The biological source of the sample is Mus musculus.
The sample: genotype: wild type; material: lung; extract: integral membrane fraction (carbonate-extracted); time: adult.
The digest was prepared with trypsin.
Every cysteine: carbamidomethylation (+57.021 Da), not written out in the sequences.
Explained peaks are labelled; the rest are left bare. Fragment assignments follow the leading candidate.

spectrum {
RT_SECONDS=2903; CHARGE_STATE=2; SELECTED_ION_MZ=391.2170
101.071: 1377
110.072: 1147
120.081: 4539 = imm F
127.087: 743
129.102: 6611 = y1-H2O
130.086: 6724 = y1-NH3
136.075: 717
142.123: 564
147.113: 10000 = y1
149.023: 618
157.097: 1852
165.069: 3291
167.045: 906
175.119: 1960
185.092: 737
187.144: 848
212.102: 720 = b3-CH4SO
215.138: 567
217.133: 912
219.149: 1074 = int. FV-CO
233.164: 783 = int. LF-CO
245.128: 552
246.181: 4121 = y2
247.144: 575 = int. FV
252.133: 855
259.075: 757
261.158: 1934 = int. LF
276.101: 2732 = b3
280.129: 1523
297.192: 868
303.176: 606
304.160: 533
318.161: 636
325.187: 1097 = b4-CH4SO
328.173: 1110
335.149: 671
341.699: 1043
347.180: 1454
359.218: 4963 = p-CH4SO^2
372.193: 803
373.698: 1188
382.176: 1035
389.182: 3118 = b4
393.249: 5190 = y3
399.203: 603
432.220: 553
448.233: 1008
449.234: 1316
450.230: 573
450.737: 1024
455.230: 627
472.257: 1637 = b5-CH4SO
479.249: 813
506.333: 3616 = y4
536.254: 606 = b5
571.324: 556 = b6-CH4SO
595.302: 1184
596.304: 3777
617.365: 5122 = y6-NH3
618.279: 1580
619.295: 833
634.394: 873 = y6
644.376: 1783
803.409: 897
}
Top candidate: M(ox)GALFVK
Confidence: fair, 80%
Alternatives: another sequence or form, speculative, 20%